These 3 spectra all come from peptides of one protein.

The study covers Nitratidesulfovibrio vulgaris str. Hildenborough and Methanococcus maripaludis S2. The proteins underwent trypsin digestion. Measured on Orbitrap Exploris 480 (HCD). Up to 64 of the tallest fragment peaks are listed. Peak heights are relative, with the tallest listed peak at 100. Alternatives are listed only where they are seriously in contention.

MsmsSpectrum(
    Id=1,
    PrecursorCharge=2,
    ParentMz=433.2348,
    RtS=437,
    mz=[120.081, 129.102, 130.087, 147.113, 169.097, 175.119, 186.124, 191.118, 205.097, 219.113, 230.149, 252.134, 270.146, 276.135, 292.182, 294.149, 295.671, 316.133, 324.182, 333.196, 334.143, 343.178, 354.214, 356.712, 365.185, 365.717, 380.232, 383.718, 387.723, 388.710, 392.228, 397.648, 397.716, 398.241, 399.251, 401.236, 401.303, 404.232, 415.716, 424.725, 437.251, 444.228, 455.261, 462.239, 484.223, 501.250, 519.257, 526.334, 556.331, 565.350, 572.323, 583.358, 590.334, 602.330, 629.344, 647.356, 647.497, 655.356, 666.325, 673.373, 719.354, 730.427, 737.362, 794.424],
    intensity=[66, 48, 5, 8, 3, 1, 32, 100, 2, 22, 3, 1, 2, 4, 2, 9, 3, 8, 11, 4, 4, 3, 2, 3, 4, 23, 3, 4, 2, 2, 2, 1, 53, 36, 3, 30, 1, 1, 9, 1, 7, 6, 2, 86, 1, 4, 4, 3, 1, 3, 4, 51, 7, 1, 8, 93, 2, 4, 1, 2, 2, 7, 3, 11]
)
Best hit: AFGKPAM[Oxidation]K
Posterior probability: 99%
Fragment annotation: imm(F) = 120.081, y1-H2O = 129.102, y1-NH3 = 130.087, y1 = 147.113, internal-PA = 169.097, internal-GK = 186.124, a2 = 191.118, internal-FG = 205.097, b2 = 219.113, y2-CH4SO = 230.149, b3 = 276.135, y6-CH4SO²⁺ = 292.182, y2 = 294.149, y5²⁺ = 295.671, internal-PAM[Oxidation] = 316.133, y6²⁺ = 324.182, internal-GKPA = 354.214, y3 = 365.185, y7-CH4SO²⁺ = 365.717, y7²⁺ = 397.716, y4-CH4SO = 398.241, precursor-CH4SO²⁺ = 401.236, b4 = 404.232, precursor-NH3²⁺ = 424.725, y4-H2O = 444.228, y4 = 462.239, y5-CH4SO = 526.334, b6 = 572.323, y6-CH4SO = 583.358, y5 = 590.334, y6 = 647.356, b7-CH4SO = 655.356, b7 = 719.354, y7-CH4SO = 730.427, y7 = 794.424

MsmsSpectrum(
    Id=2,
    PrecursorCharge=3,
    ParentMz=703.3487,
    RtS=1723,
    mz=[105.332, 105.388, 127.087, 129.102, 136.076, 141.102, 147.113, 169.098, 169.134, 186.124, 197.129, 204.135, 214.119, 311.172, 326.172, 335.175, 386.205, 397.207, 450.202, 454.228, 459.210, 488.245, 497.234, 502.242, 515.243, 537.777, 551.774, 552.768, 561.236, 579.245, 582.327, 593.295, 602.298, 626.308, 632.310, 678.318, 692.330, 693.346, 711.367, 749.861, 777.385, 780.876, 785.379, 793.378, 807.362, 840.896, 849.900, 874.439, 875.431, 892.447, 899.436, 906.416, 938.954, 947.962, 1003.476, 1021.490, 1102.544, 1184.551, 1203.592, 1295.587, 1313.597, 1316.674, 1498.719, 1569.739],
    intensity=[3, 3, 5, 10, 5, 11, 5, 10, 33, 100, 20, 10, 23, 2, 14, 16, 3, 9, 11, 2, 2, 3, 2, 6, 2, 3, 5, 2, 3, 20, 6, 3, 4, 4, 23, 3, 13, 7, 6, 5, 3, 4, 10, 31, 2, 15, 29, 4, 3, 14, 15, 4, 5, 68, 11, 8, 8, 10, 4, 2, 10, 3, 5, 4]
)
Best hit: NVPVEAGKEYEVTIEDMGK
Posterior probability: 99%
Fragment annotation: y1-H2O = 129.102, imm(Y) = 136.076, y1 = 147.113, internal-VP-CO = 169.134, a2 = 186.124, internal-VP = 197.129, y2 = 204.135, b2 = 214.119, b3 = 311.172, internal-PVE = 326.172, y3 = 335.175, internal-EAGK = 386.205, internal-PVEA = 397.207, y4 = 450.202, b9-NH3²⁺ = 454.228, internal-TIED = 459.210, y9-H2O²⁺ = 502.242, y5-H2O = 561.236, y5 = 579.245, internal-PVEAGK = 582.327, b6-NH3 = 593.295, y17³⁺ = 632.310, y6 = 692.330, y13²⁺ = 749.861, y14²⁺ = 785.379, y7 = 793.378, y15-H2O²⁺ = 840.896, y15²⁺ = 849.900, y8-H2O = 874.439, y8 = 892.447, y16²⁺ = 899.436, y17-H2O²⁺ = 938.954, y17²⁺ = 947.962, y9-H2O = 1003.476, y9 = 1021.490, y10 = 1184.551, y11-H2O = 1295.587, y11 = 1313.597, y13 = 1498.719, y14 = 1569.739

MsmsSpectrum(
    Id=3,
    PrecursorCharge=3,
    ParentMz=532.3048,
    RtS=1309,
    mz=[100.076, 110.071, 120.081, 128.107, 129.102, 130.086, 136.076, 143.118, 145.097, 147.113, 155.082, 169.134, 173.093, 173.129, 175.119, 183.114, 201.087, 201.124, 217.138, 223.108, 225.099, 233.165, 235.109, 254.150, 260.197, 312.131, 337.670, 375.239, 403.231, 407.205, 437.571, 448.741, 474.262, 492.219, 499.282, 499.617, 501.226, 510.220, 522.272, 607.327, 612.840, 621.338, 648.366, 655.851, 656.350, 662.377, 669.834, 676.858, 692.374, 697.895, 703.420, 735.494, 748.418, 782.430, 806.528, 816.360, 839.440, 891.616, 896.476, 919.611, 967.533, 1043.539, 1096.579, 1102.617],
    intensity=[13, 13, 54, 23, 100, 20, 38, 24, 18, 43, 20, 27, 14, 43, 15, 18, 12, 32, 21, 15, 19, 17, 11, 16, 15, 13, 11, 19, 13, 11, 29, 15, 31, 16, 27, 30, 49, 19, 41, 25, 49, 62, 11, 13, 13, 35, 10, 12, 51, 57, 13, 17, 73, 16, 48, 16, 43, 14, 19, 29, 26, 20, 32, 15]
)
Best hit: VTAVKEKFAFAERV
Posterior probability: 99%
Fragment annotation: y1-H2O = 100.076, imm(F) = 120.081, a2 = 173.129, b2-H2O = 183.114, b2 = 201.124, b3-H2O = 254.150, y3 = 403.231, y4 = 474.262, y13³⁺ = 499.282, y13³⁺ iso1 = 499.617, y10²⁺ = 612.840, y5 = 621.338, y11²⁺ = 662.377, y6 = 692.374, y12²⁺ = 697.895, y13²⁺ = 748.418, y7 = 839.440, y8 = 967.533, y9 = 1096.579

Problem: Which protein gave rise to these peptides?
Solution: TRAM domain-containing protein (MMP0076, Q6M142, Methanococcus maripaludis).

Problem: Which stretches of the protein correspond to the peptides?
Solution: AFGKPAMK (2-9), NVPVEAGKEYEVTIEDMGK (10-28), VTAVKEKFAFAERV (56-69).

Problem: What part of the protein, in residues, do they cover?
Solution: Of 69 residues, they cover 41 (59%).